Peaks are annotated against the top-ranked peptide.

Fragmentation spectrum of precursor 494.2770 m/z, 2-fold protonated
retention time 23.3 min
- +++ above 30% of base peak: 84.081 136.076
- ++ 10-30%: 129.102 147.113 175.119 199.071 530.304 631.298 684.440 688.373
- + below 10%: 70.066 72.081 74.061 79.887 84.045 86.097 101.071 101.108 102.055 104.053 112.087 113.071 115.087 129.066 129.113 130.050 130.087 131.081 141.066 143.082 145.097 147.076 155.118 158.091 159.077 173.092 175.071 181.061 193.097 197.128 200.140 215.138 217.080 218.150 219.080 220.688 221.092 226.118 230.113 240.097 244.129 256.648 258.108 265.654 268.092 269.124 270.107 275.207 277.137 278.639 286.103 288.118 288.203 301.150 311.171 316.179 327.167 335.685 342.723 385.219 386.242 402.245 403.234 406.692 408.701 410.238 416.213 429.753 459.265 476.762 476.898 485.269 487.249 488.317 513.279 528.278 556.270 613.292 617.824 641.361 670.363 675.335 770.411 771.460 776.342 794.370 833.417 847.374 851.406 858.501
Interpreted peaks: immonium K-17 at 84.08; y1-18 at 129.10; y6 at 684.44; y1 at 147.11; b2-18 at 199.07; y6^2+ at 342.72; a1 at 102.06; b3-18 at 286.10; b1 at 130.05; y1-17 at 130.09; immonium P at 70.07; y7^2+ at 386.24; immonium V at 72.08; y8^2+ at 429.75; y2 at 275.21; y7 at 771.46; b2 at 217.08; immonium K at 101.11; y4 at 488.32; y8 at 858.50; p-18^2+ at 485.27
Best match: (+42.01)-SSSPVNVKK (prob. 0.99)
PTMs: acetylation on the N-terminus; Elemental formula: C42H74N12O15; Theoretical neutral mass: 986.5397 Da; Mass error: -0.2 ppm; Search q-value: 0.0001; Measured neutral mass: 986.539 Da; Residues whose order the peaks leave open: P4-V5, N6-V7
Likely co-fragmented peptide: KDTAASGYGTQNIR [z=3] - y1 at 175.12; b2 at 244.13; y2 at 288.20; y3 at 402.25; b4 at 416.21; b5 at 487.25; y4 at 530.30; b7 at 631.30; y6 at 688.37; b8 at 794.37

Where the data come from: Sampled organism(s): Homo sapiens. GFP-Trap pull-down from transfected HEK293 lysates, on-bead trypsin/LysC digestion, C18 StageTip desalting; nanoLC (50 cm C18, 91 min gradient) on Q Exactive HF-X, data-dependent top-20 HCD, label-free quantification. The sample: strain: HEK293; material: cell lysate; extract: GFP-Trap affinity pull-down. Proteolysis: trypsin. Note that the data were acquired on Q Exactive HF-X with HCD fragmentation.